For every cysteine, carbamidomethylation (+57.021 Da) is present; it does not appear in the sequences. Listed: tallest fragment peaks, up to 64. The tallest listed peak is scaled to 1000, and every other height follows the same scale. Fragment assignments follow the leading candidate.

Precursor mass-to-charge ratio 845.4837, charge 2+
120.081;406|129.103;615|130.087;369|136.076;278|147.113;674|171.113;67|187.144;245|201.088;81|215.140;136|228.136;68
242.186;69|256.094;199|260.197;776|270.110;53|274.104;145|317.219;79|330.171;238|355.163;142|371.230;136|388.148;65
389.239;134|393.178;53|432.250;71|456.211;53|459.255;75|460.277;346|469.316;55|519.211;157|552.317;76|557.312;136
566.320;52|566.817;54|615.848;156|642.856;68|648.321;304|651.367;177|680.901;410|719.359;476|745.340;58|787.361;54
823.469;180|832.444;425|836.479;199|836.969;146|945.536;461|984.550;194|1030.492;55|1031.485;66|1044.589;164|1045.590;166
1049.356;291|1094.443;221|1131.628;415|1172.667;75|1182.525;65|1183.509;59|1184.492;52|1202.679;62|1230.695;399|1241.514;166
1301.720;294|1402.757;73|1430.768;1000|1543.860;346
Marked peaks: y1 +K (147.113), y2 +L (260.197), y3 +E (389.239), y4 +A (460.277), y12++ (680.901), b2 +TL (215.140), b3 +D (330.171), b9 (984.550), b10 +F (1131.628), b10++ (566.320), b11 +V (1230.695), b11++ (615.848), b12 +A (1301.720), b12++ (651.367), b13 +E (1430.768), b14 +L (1543.860), y1-H2O (129.103), y1-NH3 (130.087), y2-H2O (242.186), y3-H2O (371.230), b10-H2O++ (557.312), b12-NH3++ (642.856), a2 (187.144), precursor-H2O++ (836.479), precursor-NH3++ (836.969), int. VA (171.113), int. AE (201.088), immonium F (120.081), b10++ isotope (566.817)
Candidates:
  TLDIVRANTFVAELK - 99%
PTMs: none
Formula: C76H128N20O23
Theoretical neutral mass: 1688.9461 Da
Error: +4.0 ppm
Intensity explained: 62%
Bonds covered: 8 of 14
Protein: Malate dehydrogenase, mitochondrial (Mdh2, P08249)
Taxon: Mus musculus
Precursor neutral mass: 1688.953 Da
Termini: one end was not made by the enzyme
Order not shown by the fragments: T1-L2, I4-T9

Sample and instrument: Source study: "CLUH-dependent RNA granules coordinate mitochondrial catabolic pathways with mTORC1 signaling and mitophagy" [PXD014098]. The sample was sourced from Mus musculus. Experimental condition: material: primary hepatocytes; genotype: liver-specific Cluh knockout. Cleaved with trypsin. Spectra were recorded on Q Exactive using HCD fragmentation.